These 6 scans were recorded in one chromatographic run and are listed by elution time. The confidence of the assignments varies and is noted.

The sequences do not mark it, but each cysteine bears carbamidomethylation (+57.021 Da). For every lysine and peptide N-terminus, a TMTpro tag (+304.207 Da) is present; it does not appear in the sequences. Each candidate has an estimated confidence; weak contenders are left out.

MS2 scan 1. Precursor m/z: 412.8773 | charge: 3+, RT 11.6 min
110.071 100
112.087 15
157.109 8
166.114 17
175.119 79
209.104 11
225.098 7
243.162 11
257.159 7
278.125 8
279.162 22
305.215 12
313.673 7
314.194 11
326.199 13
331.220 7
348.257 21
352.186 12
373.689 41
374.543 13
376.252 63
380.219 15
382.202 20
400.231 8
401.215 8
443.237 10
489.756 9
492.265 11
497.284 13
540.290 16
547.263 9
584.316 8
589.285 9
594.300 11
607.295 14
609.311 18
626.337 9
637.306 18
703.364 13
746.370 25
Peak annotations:
110.071 → immonium H
112.087 → immonium R-17
157.109 → y1-18
166.114 → y2^2
175.119 → y1
257.159 → b2^2
279.162 → y4^2
305.215 → tag ion
313.673 → y5-98^2
314.194 → y2-17
331.220 → y2
348.257 → a1
376.252 → b1
380.219 → p-98^3
382.202 → y6-98^2
443.237 → y3-17
540.290 → y4-17
626.337 → y5-98
Proposed sequence: AHS[Phospho]PERR
ID confidence: 99%
Mass error: +0.3 ppm | Matched intensity: 60% | Cleavages seen: 5 of 6 | Order taken from the database: P4-E5

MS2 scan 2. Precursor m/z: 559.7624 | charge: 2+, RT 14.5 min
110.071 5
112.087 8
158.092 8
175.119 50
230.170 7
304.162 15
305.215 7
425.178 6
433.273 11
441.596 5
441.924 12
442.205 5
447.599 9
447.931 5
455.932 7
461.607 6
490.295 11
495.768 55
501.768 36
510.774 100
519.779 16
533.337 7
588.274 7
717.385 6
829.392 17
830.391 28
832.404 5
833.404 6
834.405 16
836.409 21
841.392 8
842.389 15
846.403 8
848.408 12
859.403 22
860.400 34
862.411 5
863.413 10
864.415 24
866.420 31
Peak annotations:
112.087 → immonium R-17
158.092 → y1-17
175.119 → y1
304.162 → y2
305.215 → tag ion
433.273 → b1
490.295 → b2
510.774 → p-98^2
533.337 → a3
588.274 → y6-98
717.385 → b5-98
Proposed sequence: QGASS[Phospho]ER
ID confidence: 70%
Next best: QGAS[Phospho]SER, probability 25%
Protein match: Copper homeostasis protein cutC homolog (CUTC, Q9NTM9)

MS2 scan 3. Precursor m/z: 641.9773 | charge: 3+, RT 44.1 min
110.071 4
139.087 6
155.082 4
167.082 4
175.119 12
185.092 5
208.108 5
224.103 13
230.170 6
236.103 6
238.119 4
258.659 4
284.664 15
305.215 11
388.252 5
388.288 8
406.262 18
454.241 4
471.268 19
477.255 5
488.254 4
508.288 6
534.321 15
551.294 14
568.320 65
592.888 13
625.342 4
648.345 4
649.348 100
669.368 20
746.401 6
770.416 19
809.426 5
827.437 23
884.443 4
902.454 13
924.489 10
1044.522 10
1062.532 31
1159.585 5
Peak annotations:
155.082 → int PG
167.082 → int PS-18
175.119 → y1
185.092 → int PS
284.664 → y5^2
305.215 → tag ion
406.262 → b1
454.241 → y4-17
471.268 → y4
534.321 → b2
551.294 → y5-17
568.320 → y5
649.348 → b3
669.368 → y6
746.401 → b4
770.416 → y7
809.426 → y8-18
827.437 → y8
902.454 → b6-98
924.489 → y9
Proposed sequence: TQDPSS[Phospho]PGTTPPQAR
ID confidence: 80%
Next best: TQDPS[Phospho]SPGTTPPQAR, probability 20%
Protein match: Chromatin assembly factor 1 subunit B (CHAF1B, Q13112)

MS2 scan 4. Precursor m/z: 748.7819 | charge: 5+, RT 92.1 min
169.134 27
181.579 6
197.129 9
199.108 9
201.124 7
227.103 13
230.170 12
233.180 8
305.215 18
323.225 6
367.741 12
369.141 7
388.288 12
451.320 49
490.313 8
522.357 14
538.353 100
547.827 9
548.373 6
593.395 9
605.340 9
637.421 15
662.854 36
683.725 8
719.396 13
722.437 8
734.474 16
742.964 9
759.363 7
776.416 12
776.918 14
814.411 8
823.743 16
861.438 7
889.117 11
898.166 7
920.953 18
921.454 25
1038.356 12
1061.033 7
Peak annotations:
169.134 → int PV-28
197.129 → int PV
199.108 → int TP
227.103 → int EP
305.215 → tag ion
367.741 → y4^2
451.320 → y1
490.313 → b3^2
538.353 → y2
547.827 → b4^2
605.340 → b5^2
637.421 → y3
662.854 → b6^2
719.396 → b7^2
734.474 → y4
776.416 → b8^2
776.918 → b8^2 13C
920.953 → b10^2
921.454 → b10^2 13C
Proposed sequence: NKQDDDLNCEPLS[Phospho]PHNITPEPVSK
ID confidence: 45%
Next best: NKQDDDLNCEPLSPHNIT[Phospho]PEPVSK, probability 40%
Protein match: Activating transcription factor 7-interacting protein 1 (ATF7IP, Q6VMQ6)

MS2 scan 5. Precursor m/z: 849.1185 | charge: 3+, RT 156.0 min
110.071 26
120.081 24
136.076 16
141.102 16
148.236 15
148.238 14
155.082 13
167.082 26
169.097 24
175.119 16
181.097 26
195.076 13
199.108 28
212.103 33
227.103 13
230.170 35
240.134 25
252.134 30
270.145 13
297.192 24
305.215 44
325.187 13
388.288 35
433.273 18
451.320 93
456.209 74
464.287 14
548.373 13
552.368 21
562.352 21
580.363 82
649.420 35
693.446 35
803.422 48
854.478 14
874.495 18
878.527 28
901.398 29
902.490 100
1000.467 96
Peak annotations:
181.097 → int PT-18
199.108 → int PT
252.134 → int PTA-18
270.145 → int PTA
305.215 → tag ion
433.273 → b1
451.320 → y1
456.209 → int PTAAD
562.352 → y2-18
580.363 → y2
693.446 → y3
803.422 → b5-98
878.527 → y5
901.398 → b5
902.490 → b6-98
1000.467 → b6
Proposed sequence: QAS[Phospho]TEVPTAADLVNAIEK
ID confidence: 60%
Next best: QAST[Phospho]EVPTAADLVNAIEK, probability 25%
Protein match: Kalirin (KALRN, O60229)

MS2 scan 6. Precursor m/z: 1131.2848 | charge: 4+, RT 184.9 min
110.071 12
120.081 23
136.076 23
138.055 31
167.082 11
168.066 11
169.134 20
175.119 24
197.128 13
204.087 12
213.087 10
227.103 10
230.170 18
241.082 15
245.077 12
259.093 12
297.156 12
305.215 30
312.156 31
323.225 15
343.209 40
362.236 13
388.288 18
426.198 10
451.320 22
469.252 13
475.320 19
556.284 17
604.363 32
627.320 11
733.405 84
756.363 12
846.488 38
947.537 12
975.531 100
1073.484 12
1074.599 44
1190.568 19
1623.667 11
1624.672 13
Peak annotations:
120.081 → immonium F
169.134 → int VP-28
175.119 → y1
197.128 → int VP
213.087 → int DP
241.082 → int EE-18
259.093 → int EE
297.156 → int PAQ
305.215 → tag ion
312.156 → int PVD
343.209 → y3
362.236 → b1
426.198 → int PAQE
469.252 → y5-98
475.320 → b2
556.284 → y6-98
604.363 → b3
627.320 → y7-98
733.405 → b4
756.363 → y8-98
846.488 → b5
947.537 → a6
975.531 → b6
1073.484 → y11-98
1074.599 → b7
1623.667 → y15-98
1624.672 → y15-98 13C
Proposed sequence: GLEELEVPVDPPPSSPAQEALDLLFNCESTEEASGS[Phospho]PAR
ID confidence: 85%
Mass error: -0.1 ppm | Matched intensity: 76% | Cleavages seen: 9 of 38 | Protein match: Sorting nexin-15 (SNX15, Q9NRS6) | Order taken from the database: P8-S36, P37-A38

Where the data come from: Taxon: Homo sapiens. Sample details: material: cortical organoids. Enzymatic digestion was performed using trypsin. How were the spectra acquired? On Orbitrap Fusion Lumos, using HCD.